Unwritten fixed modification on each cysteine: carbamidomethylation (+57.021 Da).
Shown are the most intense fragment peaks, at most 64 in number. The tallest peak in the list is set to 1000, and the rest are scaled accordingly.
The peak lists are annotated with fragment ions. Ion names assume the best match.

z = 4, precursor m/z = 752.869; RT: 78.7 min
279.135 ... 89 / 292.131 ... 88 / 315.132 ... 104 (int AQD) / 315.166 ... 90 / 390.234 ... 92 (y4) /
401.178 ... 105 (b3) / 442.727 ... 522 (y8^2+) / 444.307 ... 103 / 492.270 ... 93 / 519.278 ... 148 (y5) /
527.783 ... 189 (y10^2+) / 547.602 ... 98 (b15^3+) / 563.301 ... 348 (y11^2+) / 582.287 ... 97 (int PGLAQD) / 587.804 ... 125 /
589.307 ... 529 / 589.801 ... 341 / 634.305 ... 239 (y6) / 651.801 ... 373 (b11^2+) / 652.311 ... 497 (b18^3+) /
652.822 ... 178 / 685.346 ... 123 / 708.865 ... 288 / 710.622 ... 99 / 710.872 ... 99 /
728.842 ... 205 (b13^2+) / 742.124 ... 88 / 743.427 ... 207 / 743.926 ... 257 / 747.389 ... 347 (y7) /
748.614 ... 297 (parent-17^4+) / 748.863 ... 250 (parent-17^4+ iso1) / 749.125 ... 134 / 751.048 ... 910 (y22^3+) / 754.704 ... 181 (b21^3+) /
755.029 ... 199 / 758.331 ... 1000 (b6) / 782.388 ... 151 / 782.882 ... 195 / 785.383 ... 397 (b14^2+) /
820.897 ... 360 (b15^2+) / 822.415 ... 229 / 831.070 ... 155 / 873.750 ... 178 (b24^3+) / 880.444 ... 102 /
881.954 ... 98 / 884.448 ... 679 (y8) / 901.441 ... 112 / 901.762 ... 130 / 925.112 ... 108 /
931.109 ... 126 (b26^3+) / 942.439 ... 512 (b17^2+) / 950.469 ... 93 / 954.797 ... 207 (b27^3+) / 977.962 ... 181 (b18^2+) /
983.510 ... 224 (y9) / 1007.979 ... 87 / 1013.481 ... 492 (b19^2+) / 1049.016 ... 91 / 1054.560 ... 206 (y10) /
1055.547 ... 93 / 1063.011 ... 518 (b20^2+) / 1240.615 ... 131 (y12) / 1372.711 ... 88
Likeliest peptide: REDLEDTRGTEPGLAQDAAVHIDETAAK
Confidence: 99%
Modifications: none
Elemental formula: C124H202N38O49
Monoisotopic mass: 3007.4483 Da
Matched intensity: 68%
Source protein: Serine/arginine (SR)-type shuttling mRNA binding protein GBP2 (GBP2, P25555)
Measured neutral mass: 3007.447 Da

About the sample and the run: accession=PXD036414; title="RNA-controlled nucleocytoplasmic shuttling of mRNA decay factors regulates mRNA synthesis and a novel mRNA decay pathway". Species of origin: Saccharomyces cerevisiae. Experimental condition: treatment: anti-FLAG pull-down (bait Xrn1-FLAG); extract: SDS-PAGE in-gel tryptic digest. Proteins were proteolysed with trypsin. Setup: Q Exactive, HCD.